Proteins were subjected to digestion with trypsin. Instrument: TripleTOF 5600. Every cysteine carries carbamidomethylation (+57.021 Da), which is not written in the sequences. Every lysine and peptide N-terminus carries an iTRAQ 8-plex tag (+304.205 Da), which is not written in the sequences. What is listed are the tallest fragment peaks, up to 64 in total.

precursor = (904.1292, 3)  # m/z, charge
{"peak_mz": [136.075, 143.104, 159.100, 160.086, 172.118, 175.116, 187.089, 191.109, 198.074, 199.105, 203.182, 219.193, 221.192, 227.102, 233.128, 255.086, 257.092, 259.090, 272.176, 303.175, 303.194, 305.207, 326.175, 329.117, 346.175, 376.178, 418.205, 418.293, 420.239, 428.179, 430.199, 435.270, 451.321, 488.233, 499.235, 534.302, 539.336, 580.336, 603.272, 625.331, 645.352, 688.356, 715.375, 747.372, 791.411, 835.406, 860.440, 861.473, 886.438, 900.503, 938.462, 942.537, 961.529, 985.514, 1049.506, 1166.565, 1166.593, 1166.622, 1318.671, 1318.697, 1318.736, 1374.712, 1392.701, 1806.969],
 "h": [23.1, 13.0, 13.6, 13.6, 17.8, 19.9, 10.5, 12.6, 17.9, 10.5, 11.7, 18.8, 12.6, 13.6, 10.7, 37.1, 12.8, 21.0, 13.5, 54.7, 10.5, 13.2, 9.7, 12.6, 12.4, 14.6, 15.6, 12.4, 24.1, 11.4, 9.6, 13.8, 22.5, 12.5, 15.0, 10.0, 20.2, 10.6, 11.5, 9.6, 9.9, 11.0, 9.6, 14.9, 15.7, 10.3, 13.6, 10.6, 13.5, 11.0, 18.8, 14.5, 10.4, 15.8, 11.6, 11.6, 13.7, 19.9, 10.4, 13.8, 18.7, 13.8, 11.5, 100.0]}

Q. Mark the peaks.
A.
175.116 → y1 +R
303.175 → y2 +Q
418.205 → y3 +N(deam)
747.372 → y6 +SEL
860.440 → y7 +L
1318.697 → y11
420.239 → b1 +D
791.411 → b4 +LEE
938.462 → b5 +F
1166.593 → b7 +LD
1392.701 → b9 +PE
715.375 → y12-H2O^2
346.175 → PTF internal

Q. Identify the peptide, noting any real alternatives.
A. DLEEFLDPEPTFLLSELN(deam)QR
Reliability: very strong

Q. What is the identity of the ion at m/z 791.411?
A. m/z 791.411 is labelled b4, which refers to the first 4 residues (DLEE), charge 1+.

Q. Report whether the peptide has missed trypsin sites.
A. None.